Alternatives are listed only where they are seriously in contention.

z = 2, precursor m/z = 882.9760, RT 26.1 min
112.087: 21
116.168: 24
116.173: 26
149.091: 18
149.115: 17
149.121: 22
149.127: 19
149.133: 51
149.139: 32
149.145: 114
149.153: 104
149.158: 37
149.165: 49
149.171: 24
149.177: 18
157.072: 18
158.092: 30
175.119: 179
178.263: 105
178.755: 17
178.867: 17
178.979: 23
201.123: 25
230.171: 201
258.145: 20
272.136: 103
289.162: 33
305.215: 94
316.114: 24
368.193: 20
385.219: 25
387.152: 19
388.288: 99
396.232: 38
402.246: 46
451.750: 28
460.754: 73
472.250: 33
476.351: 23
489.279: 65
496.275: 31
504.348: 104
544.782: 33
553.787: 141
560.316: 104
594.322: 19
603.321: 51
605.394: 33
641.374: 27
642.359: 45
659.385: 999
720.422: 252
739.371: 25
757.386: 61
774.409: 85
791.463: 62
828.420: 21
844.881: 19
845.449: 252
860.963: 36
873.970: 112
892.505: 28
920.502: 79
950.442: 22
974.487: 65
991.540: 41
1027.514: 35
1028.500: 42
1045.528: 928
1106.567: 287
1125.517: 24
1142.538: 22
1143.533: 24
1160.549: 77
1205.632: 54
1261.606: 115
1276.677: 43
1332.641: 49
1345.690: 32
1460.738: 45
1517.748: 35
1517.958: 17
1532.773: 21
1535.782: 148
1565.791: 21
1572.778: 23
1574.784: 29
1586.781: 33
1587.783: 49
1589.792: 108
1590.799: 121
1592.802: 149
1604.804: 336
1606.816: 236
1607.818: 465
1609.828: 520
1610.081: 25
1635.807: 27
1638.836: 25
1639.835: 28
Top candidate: (tmtpro)-KATDAEADVASLNR
Estimated probability: 0.75
Also possible: K(tmtpro)ATDAEADVASLNR - 0.25
Fragment assignments (top candidate): 175.119 y1 | 289.162 y2 | 402.246 y3 | 489.279 y4 | 560.316 y5 | 659.385 y6 | 774.409 y7 | 845.449 y8 | 974.487 y9 | 1045.528 y10 | 1160.549 y11 | 1261.606 y12 | 1332.641 y13 | 504.348 b2 | 605.394 b3 | 720.422 b4 | 791.463 b5 | 920.502 b6 | 991.540 b7 | 496.275 b7(2+) | 1106.567 b8 | 553.787 b8(2+) | 1205.632 b9 | 603.321 b9(2+) | 1276.677 b10 | 158.092 y1-17 | 272.136 y2-17 | 385.219 y3-17 | 472.250 y4-17 | 641.374 y6-18 | 642.359 y6-17 | 757.386 y7-17 | 828.420 y8-17 | 1027.514 y10-18 | 1028.500 y10-17 | 1142.538 y11-18 | 1143.533 y11-17 | 544.782 b8-18(2+) | 594.322 b9-18(2+) | 1345.690 b11-18 | 476.351 a2 | 892.505 a6 | 873.970 prec-18(2+) | 201.123 int(SL) | 258.145 int(VAS) | 316.114 int(DAE) | 387.152 int(DAEA) | 112.087 immonium R-17 | 305.215 whole tag

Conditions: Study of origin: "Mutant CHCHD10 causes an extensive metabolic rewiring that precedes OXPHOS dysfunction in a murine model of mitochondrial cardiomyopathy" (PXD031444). The sample was prepared from Mus musculus. The sample: material: heart. Proteolytic enzyme: trypsin. Mass spectrometer Orbitrap Fusion Lumos, fragmentation HCD.